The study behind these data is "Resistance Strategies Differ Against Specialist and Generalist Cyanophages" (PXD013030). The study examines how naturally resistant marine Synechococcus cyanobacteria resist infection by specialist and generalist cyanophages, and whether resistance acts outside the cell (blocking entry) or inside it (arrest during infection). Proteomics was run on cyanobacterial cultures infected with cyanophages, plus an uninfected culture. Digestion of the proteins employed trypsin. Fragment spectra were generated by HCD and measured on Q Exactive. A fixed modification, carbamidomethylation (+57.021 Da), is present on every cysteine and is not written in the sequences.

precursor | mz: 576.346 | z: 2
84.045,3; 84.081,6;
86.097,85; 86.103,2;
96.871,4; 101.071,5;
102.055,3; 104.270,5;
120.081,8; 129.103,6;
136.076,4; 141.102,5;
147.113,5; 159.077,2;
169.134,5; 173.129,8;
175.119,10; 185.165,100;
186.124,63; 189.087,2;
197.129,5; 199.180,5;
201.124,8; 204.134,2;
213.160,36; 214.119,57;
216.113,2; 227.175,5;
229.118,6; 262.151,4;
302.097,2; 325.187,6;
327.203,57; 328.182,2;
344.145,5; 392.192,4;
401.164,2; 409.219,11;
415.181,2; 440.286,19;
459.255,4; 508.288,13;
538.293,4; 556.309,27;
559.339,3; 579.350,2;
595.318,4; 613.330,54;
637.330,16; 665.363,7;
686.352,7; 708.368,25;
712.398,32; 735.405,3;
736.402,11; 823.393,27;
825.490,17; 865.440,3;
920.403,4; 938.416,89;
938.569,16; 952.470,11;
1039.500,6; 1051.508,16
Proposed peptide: [Carbamyl]-GLLLVGPPGTGK
Confidence: 0.85
Competing matches: none in contention
Modified residues: carbamylation on the N-terminus
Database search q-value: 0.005
Observed mass: 1150.677 Da
Peak labels: 84.081 (imm K-NH3), 86.097 (imm L/I), 129.103 (y1-H2O), 147.113 (y1), 159.077 (GT internal), 185.165 (LV-CO internal), 186.124 (a2), 199.180 (LL-CO internal), 204.134 (y2), 213.160 (LV internal), 214.119 (b2), 227.175 (LL internal), 327.203 (b3), 440.286 (b4), 459.255 (y5), 538.293 (y6-H2O), 556.309 (y6), 595.318 (y7-H2O), 613.330 (y7), 712.398 (y8), 825.490 (y9), 938.569 (y10)